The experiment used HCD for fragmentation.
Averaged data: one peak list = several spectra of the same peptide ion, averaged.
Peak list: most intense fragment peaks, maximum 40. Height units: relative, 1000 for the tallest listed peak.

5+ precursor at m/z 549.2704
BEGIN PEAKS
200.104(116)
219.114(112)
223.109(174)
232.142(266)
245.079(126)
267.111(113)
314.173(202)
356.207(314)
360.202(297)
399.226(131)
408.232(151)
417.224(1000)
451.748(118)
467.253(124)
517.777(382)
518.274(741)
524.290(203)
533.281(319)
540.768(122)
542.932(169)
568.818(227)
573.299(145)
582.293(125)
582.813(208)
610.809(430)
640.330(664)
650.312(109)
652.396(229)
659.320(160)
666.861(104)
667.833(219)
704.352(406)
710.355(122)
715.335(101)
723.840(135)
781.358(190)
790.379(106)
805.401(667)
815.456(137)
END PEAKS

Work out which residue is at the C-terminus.
Residue: arginine (R).

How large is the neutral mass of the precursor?
Computed: 2741.316 Da. Method: (m/z − 1.00728) × 5.

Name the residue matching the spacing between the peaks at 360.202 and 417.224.
For a gap of 57.022, the match is glycine (G), with residue mass 57.021.

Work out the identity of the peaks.
y2 +GR at 232.142; y3 +Q at 360.202; y4 +G at 417.224; y5 +T at 518.274; y6 +W at 704.352; y7 +T at 805.401; y8 2+ +K at 467.253; y9 2+ +T at 517.777; y10 2+ +E at 582.293; y11 2+ +G at 610.809; y12 2+ +N at 667.833; b2 +AQ at 200.104; b3 +R at 356.207; b6 +PAK at 652.396; b7 +Y at 815.456; b7 2+ at 408.232; b8 2+ +S at 451.748; b9 2+ +Y at 533.281; b10 2+ +V at 582.813; b11 2+ +D at 640.330; b14 2+ +ENG at 790.379; y12-NH3 2+ at 659.320; y13-NH3 2+ at 723.840; b7-H2O 2+ at 399.226; int(DE) at 245.079; int(PAKYSY) at 710.355

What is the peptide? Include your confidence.
1) AQRPAKYSYVDENGETKTWTGQGR (99%)

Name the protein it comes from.
DNA-binding protein H-NS (hns, P0ACF8), residues 91 to 114.

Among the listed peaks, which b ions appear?
b2, b3, b6, b7, b8, b9, b10, b11 and b14.

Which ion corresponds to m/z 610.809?
The peak at m/z 610.809 belongs to y11 2+, i.e. the last 11 residues (GETKTWTGQGR), charge 2+.